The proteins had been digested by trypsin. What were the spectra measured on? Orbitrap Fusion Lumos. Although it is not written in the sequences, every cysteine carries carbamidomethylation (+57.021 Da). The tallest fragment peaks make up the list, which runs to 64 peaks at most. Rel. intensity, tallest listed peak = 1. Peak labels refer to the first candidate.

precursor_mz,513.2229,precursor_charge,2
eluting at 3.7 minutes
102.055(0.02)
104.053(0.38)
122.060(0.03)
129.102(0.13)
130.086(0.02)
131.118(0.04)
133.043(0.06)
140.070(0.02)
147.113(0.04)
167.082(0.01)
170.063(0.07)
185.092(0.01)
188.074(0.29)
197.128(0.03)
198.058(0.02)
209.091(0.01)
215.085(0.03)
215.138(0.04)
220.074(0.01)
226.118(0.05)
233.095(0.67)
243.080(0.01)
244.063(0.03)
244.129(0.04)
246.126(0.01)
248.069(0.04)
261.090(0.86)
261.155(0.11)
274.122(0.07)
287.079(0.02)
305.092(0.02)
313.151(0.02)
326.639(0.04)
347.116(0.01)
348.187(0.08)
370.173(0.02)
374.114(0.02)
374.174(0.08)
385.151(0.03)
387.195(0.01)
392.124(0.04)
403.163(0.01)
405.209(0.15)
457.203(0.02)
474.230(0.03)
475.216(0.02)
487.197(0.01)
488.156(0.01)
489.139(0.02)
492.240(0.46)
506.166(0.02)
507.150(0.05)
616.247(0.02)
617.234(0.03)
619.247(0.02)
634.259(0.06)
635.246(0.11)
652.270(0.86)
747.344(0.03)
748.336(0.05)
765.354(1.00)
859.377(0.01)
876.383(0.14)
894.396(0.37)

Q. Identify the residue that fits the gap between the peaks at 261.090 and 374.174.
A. Gap of 113.084 observed, consistent with residue mass 113.084 for leucine or isoleucine (L/I).

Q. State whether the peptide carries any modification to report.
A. No modification to report.

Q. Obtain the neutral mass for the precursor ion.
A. 1024.431 Da = 2 × (m/z − 1.00728).

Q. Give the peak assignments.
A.
102.06 → immonium E
104.05 → immonium M
129.10 → y1-H2O
130.09 → y1-NH3
133.04 → immonium C(cam)
147.11 → y1
220.07 → internal CS-CO
233.10 → a2
243.08 → b2-H2O
244.13 → y2-NH3
246.13 → internal IC-CO
248.07 → internal CS
261.09 → b2
261.16 → y2
274.12 → internal IC
287.08 → internal CSG-H2O
305.09 → internal CSG
326.64 → y6 2+
348.19 → y3
374.17 → b3
385.15 → internal EIC-H2O
387.20 → y4-H2O
392.12 → internal CSGS
403.16 → internal EIC
405.21 → y4
474.23 → y5-H2O
475.22 → y5-NH3
492.24 → y5
634.26 → y6-H2O
635.25 → y6-NH3
652.27 → y6
747.34 → y7-H2O
765.35 → y7
876.38 → y8-H2O
894.40 → y8

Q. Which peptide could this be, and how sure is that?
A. {"MEICSGSNK": 0.99}

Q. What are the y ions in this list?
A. y1, y2, y3, y4, y5, y6, y7 and y8.

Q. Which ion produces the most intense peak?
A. m/z 765.354 is due to y7, that is, the last 7 residues (ICSGSNK), charge 1+.

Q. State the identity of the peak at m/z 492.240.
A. The ion y5 gives the peak at m/z 492.240; it corresponds to the last 5 residues (SGSNK), charge 1+.

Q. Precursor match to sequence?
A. The m/z calculates to 513.2232, so the error is -0.5 ppm.